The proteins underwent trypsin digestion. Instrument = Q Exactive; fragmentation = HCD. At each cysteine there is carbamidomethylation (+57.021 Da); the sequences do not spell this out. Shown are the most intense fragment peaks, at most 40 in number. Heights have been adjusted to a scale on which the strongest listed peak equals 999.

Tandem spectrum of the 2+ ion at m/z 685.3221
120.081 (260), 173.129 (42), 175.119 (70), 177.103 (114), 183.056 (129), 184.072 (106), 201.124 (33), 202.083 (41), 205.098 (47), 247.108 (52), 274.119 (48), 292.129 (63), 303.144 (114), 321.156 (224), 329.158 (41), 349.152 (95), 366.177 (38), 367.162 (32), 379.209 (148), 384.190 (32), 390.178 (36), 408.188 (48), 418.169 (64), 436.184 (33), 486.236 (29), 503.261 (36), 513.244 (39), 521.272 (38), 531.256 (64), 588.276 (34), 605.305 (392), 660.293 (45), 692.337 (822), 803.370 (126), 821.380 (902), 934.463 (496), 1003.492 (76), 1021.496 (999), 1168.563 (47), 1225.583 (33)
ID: GSGFSLESPEGFR
Assignment confidence: almost certain
Chemical formula: C60H88N16O21
Calculated mass: 1368.6310 Da
Error: -1.0 ppm
Bonds covered: 9 of 12
Measured neutral mass: 1368.630 Da
Residues whose order the peaks leave open: G1-S2, P9-E10, G11-F12
Annotated peaks:
  1021.50 y9
  821.38 y7
  692.34 y6
  934.46 y8
  605.31 y5
  120.08 imm(F)
  321.16 a4
  379.21 y3
  803.37 y7-18
  177.10 int GF-28
  184.07 b3-18
  349.15 b4
  1003.49 y9-18
  175.12 y1
  531.26 b6-18
  418.17 b5-18
  292.13 int SGF
  274.12 int SGF-18
  408.19 a5
  1168.56 y10
  205.10 int GF
  660.29 b7-18
  173.13 int SL-28
  202.08 b3
  588.28 y5-17
  436.18 b5
  1225.58 y11
  201.12 int SL